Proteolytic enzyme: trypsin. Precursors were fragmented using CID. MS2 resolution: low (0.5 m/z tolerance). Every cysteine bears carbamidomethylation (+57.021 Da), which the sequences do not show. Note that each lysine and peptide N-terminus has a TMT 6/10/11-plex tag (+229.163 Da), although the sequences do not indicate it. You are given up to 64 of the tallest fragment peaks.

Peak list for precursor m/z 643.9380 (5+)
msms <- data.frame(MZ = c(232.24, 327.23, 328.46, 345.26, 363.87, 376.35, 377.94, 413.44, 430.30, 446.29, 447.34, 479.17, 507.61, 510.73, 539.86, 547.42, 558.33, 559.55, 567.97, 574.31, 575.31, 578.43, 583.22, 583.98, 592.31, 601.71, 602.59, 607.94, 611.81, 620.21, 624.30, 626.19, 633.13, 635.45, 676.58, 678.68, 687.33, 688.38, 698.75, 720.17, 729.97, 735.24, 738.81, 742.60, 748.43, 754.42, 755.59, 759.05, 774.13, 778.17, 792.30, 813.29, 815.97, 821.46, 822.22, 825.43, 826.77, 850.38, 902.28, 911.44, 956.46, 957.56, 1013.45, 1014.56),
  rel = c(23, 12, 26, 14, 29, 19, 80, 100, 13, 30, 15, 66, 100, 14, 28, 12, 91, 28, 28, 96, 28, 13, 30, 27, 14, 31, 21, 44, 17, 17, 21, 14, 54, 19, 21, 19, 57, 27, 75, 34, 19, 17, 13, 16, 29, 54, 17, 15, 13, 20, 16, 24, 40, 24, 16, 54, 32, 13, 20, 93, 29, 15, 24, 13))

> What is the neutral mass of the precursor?
Mass (neutral) 3214.654 Da, computed as (m/z − 1.00728) × 5.

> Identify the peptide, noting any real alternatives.
TVQPVAMGPDGLPVDASSVSNNYIQTLGR (secure)

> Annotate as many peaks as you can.
| m/z | ion |
|---|---|
| 232.24 | y2 |
| 345.26 | y3 |
| 446.29 | y4 |
| 574.31 | y5 |
| 687.33 | y6 |
| 850.38 | y7 |
| 539.86 | y9^2 |
| 583.22 | y10^2 |
| 911.44 | y17^2 |
| 430.30 | b2 |
| 558.33 | b3 |
| 754.42 | b5 |
| 825.43 | b6 |
| 956.46 | b7 |
| 1013.45 | b8 |
| 575.31 | y5 iso1 |
| 688.38 | y6 iso1 |
| 957.56 | b7 iso1 |
| 1014.56 | b8 iso1 |

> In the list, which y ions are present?
y2, y3, y4, y5, y6, y7, y9, y10 and y17.